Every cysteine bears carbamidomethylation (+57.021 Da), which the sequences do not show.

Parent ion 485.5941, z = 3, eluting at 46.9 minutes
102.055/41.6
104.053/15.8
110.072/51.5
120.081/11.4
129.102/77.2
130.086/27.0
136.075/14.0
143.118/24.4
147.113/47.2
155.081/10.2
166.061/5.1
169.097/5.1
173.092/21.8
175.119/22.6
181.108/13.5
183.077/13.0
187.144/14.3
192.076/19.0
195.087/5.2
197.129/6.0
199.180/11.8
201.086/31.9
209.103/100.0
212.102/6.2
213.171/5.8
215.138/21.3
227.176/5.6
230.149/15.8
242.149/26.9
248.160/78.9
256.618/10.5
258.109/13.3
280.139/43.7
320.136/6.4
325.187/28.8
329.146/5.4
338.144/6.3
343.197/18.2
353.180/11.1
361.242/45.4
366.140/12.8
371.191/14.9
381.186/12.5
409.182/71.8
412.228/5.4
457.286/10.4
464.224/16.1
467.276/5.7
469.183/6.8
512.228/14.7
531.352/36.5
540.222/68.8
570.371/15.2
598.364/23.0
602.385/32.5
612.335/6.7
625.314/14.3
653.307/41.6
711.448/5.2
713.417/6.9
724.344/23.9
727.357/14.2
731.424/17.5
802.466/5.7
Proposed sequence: AHAQ(deam)MLAEAGILTK - about even or AHAQ(deam)MLAEAGIITK - about even
These differ only by I and L, which have the same mass.
Measured neutral mass: 1453.760 Da
Peaks accounted for, taking the likeliest candidate:
E immonium: 102.055
M immonium: 104.053
H immonium: 110.072
y1-H2O: 129.102
y1-NH3: 130.086
y1: 147.113
int(AQ(deam)-CO): 173.092
a2: 181.108
int(LT-CO): 187.144
int(LT-H2O): 197.129
int(IL-CO): 199.180
int(AQ(deam)): 201.086
b2: 209.103
int(LT): 215.138
int(IL): 227.176
y2-H2O: 230.149
int(AGI): 242.149
y2: 248.160
int(EAG): 258.109
b3: 280.139
int(AEAG): 329.146
int(HAQ(deam)): 338.144
y3: 361.242
int(EAGI): 371.191
a4: 381.186
b4: 409.182
int(HAQ(deam)M): 469.183
a5: 512.228
y5: 531.352
b5: 540.222
y6: 602.385
a6: 625.314
b6: 653.307
y7-H2O: 713.417
b7: 724.344
y7: 731.424
y8: 802.466

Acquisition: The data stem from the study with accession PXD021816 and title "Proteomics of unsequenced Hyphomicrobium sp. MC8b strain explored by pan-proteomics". Sample organism: Hyphomicrobium sp. MC8b. Conditions of this sample: strain: MC8b; material: cells; medium: mineral minimal medium; time: exponential phase; genome: PRJEB40967. The peptides come from proteins digested with trypsin. MS used: Q Exactive HF.